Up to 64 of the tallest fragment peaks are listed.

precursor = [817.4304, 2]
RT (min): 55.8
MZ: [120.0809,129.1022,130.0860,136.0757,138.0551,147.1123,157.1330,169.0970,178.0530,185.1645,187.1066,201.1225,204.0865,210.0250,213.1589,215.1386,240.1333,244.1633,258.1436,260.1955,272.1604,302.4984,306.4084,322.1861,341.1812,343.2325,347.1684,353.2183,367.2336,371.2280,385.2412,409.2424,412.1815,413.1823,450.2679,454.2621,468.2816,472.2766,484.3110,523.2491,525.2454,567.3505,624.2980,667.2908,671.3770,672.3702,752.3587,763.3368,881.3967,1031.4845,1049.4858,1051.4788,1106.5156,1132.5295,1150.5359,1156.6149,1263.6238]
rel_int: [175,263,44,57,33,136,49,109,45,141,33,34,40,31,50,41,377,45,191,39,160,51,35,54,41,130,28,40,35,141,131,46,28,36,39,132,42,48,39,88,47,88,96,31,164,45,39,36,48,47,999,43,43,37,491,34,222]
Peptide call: VSALLTPAEQTGTW[+31.9898]K, probability 90%
Chemical formula: C72H116N18O25
Calculated monoisotopic mass: 1632.8359 Da
Mass error: +6.3 ppm
Bond coverage: 10 of 14
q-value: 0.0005
Source protein: Apolipoprotein B-100 (APOB, P04114)
Organism: Homo sapiens
Precursor neutral mass: 1632.846 Da
Peak identities: y1-H2O (129.1022), y1-NH3 (130.0860), y1 (147.1123), b2-H2O (169.0970), b2 (187.1066), int(LT) (215.1386), b3-H2O (240.1333), b3 (258.1436), int(SAL) (272.1604), a4 (343.2325), y2-H2O (347.1684), b4-H2O (353.2183), b4 (371.2280), int(SALL) (385.2412), b5 (484.3110), y4 (523.2491), y9 2+ (525.2454), b6-H2O (567.3505), y5 (624.2980), y6 (752.3587), y7 (881.3967), y9-H2O (1031.4845), y9 (1049.4858), y10-H2O (1132.5295), y10 (1150.5359), y11 (1263.6238)

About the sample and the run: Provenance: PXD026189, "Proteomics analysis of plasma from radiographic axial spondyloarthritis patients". The sample under study is from Homo sapiens. Conditions of this sample: material: depleted plasma; time: baseline; treatment: none (pre-treatment); clinical group: axial spondyloarthritis, responder. The proteins underwent trypsin digestion. Mass spectrometer used: Q Exactive HF.